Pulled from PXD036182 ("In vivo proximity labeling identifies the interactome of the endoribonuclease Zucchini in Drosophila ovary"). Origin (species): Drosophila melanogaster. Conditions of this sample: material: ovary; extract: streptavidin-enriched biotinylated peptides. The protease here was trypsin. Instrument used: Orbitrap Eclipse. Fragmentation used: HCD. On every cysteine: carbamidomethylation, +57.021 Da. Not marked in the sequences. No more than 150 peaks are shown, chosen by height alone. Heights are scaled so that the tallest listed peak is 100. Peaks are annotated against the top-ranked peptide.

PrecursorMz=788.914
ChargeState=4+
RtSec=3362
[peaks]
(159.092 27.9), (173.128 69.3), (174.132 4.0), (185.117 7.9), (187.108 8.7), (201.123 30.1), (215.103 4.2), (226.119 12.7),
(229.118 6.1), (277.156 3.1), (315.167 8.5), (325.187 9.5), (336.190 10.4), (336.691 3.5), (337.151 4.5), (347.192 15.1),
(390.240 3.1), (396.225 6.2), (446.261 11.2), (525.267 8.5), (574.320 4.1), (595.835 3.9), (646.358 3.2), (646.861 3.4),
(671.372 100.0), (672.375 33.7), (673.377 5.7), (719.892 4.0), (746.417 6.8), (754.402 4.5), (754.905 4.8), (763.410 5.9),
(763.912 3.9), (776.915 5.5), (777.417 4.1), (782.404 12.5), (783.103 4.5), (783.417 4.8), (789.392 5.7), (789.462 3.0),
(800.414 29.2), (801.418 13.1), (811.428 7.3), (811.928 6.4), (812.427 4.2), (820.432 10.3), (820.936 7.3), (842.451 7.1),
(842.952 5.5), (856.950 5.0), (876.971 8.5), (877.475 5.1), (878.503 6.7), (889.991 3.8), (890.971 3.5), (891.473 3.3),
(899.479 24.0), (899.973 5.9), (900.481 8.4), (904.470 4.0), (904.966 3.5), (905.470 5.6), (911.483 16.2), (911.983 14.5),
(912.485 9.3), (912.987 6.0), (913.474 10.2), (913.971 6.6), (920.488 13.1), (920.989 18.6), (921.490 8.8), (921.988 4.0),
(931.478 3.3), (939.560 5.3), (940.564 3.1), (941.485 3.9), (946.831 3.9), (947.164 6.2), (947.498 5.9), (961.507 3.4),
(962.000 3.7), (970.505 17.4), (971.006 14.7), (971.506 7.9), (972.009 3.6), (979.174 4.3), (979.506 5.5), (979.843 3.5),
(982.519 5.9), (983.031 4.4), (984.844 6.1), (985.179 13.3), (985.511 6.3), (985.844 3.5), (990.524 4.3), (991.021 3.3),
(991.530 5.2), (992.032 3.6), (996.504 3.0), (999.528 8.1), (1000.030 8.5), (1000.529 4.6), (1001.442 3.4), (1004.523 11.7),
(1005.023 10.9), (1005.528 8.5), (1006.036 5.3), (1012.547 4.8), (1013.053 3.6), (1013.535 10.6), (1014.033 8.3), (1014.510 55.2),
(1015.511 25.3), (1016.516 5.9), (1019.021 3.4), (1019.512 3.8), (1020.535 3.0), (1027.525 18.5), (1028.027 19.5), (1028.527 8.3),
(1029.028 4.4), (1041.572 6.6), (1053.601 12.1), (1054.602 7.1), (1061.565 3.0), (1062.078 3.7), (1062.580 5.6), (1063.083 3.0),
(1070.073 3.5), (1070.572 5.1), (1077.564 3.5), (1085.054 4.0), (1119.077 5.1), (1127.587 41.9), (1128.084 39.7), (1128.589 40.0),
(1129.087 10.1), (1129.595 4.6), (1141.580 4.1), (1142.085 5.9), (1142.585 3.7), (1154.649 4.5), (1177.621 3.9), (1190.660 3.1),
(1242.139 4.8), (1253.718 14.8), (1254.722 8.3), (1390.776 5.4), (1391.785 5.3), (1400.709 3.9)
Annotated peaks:
m/z 347.192: y3+
m/z 446.261: y4+
m/z 574.320: y5+
m/z 671.372: y6+
m/z 336.190: y6++
m/z 800.414: y7+
m/z 899.479: y8+
m/z 1014.510: y9+
m/z 1127.587: y10+
m/z 1400.709: y12+
m/z 946.831: y25+++
m/z 984.844: y26+++
m/z 201.123: b2+
m/z 315.167: b3+
m/z 1041.572: b10+
m/z 1154.649: b11+
m/z 1253.718: b12+
m/z 1390.776: b13+
m/z 746.417: b14++
m/z 876.971: b16++
m/z 920.488: b17++
m/z 1013.535: b18++
m/z 1070.073: b19++
m/z 782.404: y7-H2O+
m/z 996.504: y9-H2O+
m/z 911.483: b17-H2O++
m/z 1004.523: b18-H2O++
m/z 1061.565: b19-NH3++
m/z 1119.077: b20-NH3++
m/z 173.128: a2+
m/z 187.108: internal DV-CO
m/z 215.103: internal DV
m/z 226.119: internal PQ
m/z 229.118: internal LD
m/z 325.187: internal PQV
m/z 396.225: internal PQVA
m/z 525.267: internal PQVAE
m/z 159.092: immonium W
m/z 174.132: a2+ isotope
m/z 336.691: y6++ isotope
m/z 672.375: y6+ isotope
m/z 673.377: y6+ 2nd isotope
m/z 801.418: y7+ isotope
m/z 877.475: b16++ isotope
m/z 900.481: y8+ isotope
m/z 911.983: b17-H2O++ isotope
m/z 912.485: b17-H2O++ 2nd isotope
m/z 912.987: b17-H2O++ 3rd isotope
m/z 920.989: b17++ isotope
m/z 921.490: b17++ 2nd isotope
m/z 921.988: b17++ 3rd isotope
m/z 947.164: y25+++ isotope
m/z 947.498: y25+++ 2nd isotope
m/z 985.179: y26+++ isotope
m/z 985.511: y26+++ 2nd isotope
m/z 985.844: y26+++ 3rd isotope
m/z 1005.023: b18-H2O++ isotope
m/z 1005.528: b18-H2O++ 2nd isotope
m/z 1006.036: b18-H2O++ 3rd isotope
m/z 1014.033: b18++ isotope
m/z 1015.511: y9+ isotope
m/z 1016.516: y9+ 2nd isotope
m/z 1070.572: b19++ isotope
m/z 1128.589: y10+ isotope
m/z 1129.595: y10+ 2nd isotope
m/z 1254.722: b12+ isotope
m/z 1391.785: b13+ isotope
Best candidate: TVNPGITRTTLVHTFNSWLDVEPQVAEK
Estimated confidence: firm
Modifications: none | Formula: C141H222N38O44 | Monoisotopic mass: 3151.6302 Da | Explained intensity: 65% | Taxon: Drosophila melanogaster | Measured neutral mass: 3151.627 Da | Termini: one end was not made by the enzyme